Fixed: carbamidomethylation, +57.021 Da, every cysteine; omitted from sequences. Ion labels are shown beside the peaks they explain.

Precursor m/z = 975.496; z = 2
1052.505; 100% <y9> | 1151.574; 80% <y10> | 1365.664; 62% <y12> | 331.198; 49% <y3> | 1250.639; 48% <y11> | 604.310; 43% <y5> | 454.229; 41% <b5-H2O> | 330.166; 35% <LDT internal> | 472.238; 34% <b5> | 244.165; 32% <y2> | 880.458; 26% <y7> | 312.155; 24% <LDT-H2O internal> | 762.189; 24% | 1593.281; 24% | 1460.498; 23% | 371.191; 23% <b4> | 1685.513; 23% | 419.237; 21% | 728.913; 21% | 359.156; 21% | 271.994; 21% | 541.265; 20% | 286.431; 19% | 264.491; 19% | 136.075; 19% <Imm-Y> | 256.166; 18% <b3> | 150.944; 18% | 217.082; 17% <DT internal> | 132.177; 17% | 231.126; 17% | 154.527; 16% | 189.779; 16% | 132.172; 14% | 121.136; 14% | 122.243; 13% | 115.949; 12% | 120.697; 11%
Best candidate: AALDTIDVVGDYLWSSPK
Match confidence: 0.99
Runners-up: none
Elemental formula: C89H136N20O29 | Calculated monoisotopic mass: 1948.9782 Da | Intensity explained: 63% | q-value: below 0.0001

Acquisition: Biological source: Prevotella intermedia ATCC 25611 = DSM 20706. Recorded for this sample: strain: ATCC 25611. The digestion used trypsin. Note that the instrument was Orbitrap Fusion Lumos.